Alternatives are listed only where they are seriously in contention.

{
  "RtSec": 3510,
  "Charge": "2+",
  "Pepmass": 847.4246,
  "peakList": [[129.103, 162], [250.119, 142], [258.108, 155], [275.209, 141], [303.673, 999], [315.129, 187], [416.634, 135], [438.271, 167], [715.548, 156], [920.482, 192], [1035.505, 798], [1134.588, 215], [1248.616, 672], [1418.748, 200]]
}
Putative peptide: SSTGLNVDFTYAYKK (0.99)
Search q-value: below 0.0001
Protein: Peptide ABC transporter substrate-binding protein (IGS65_006550, A0AAX1K1D8)
Organism: Streptococcus mutans
Labelled peaks:
ion	m/z
y1-H2O	129.10
b3-H2O	258.11
y2	275.21
b4-H2O	315.13
y3	438.27
y7	920.48
y8	1035.51
y9	1134.59
y10	1248.62
y12	1418.75

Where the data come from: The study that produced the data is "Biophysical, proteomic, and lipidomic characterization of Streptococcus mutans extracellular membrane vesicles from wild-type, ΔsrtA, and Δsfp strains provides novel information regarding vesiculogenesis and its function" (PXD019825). organism=Streptococcus mutans serotype C. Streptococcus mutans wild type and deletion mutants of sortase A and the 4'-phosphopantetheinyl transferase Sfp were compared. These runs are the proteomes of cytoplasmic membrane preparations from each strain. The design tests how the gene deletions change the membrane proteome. Sample conditions: material: cytoplasmic membrane; medium: Terleckyj defined medium; genotype: wild type. Proteins were proteolysed with trypsin. MS/MS acquired on Q Exactive HF.